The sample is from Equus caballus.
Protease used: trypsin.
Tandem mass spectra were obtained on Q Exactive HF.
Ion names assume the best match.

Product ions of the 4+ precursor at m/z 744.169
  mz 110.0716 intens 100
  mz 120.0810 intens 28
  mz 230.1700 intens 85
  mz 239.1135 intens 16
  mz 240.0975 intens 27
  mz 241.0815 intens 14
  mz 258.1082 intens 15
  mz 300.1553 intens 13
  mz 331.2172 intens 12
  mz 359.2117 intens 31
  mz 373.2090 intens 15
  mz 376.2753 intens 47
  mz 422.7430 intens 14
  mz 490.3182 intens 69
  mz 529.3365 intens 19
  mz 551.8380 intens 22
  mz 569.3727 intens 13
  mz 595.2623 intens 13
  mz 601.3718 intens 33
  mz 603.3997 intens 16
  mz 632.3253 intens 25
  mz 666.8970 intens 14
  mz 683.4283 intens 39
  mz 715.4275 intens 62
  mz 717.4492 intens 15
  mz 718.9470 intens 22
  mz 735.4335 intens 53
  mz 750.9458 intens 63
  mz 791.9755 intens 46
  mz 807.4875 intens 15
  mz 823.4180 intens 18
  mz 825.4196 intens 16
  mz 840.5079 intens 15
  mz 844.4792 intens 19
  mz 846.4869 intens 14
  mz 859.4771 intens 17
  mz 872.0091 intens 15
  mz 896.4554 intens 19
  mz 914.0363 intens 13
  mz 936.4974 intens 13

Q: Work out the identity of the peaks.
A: 376.28 y1 +K[TMT6plex]; 490.32 y2 +N; 603.40 y3 +I; 717.45 y4 +N; 846.49 y5 +E; 936.50 y14²⁺; 551.84 b6²⁺; 601.37 b7²⁺ +V; 715.43 b9²⁺ +LD; 750.95 b10²⁺ +A; 807.49 b11²⁺ +L; 872.01 b12²⁺ +E; 300.16 LDA internal; 230.17 whole tag

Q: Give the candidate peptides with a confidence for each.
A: [TMT6plex]-K[TMT6plex]TPM[Oxidation]GIVLDALEQQEENINK[TMT6plex]
Match confidence: very strong
Close rivals: none in contention

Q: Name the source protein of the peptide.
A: PRA1 family protein (ARL6IP5, K9KB55), residues 159 to 178.